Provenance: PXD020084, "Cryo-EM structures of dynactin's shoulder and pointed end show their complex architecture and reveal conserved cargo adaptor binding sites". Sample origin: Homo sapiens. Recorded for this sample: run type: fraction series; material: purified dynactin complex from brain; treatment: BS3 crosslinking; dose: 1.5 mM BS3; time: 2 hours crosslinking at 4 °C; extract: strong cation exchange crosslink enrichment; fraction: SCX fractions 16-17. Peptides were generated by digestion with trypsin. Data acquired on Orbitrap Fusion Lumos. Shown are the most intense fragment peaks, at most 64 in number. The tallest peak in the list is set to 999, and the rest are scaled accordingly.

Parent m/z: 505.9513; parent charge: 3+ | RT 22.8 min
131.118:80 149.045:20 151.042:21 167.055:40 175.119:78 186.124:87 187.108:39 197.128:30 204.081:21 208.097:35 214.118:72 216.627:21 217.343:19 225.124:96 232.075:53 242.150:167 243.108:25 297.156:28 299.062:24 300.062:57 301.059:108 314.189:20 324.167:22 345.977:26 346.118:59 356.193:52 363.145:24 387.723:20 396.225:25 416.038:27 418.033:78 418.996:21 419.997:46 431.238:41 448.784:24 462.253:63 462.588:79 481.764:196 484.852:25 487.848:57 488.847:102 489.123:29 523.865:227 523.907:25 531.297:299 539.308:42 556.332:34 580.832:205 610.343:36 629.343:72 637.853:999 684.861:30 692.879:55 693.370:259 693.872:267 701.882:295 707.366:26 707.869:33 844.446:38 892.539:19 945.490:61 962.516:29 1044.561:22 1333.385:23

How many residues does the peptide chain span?
Residues: 13.

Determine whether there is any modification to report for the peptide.
Modifications to report: none.

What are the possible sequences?
- IQNVVTSFAPQRR 0.99

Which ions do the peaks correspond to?
175.119 is y1, 186.124 is int. NV-CO, 214.118 is int. NV, 225.124 is b2-NH3, 242.150 is b2, 243.108 is int. QN, 297.156 is int. APQ, 314.189 is y5++, 356.193 is b3, 387.723 is y6++, 431.238 is y7++, 481.764 is y8++, 531.297 is y9++, 539.308 is y4-NH3, 556.332 is y4, 580.832 is y10++, 610.343 is y5-NH3, 629.343 is y11-NH3++, 637.853 is y11++, 692.879 is y12-H2O++, 693.370 is y12-NH3++, 693.872 is y12-NH3++ M+1, 701.882 is y12++, 844.446 is y7-NH3, 945.490 is y8-NH3, 962.516 is y8, 1044.561 is y9-NH3

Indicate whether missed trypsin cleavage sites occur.
The missed-cleavage count is 1, with no cut after R12.

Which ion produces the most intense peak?
m/z 637.853 is y11++: the last 11 residues (NVVTSFAPQRR), charge 2+.

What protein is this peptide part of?
Laminin subunit beta-2 (LAMB2, P55268), residues 108 to 120.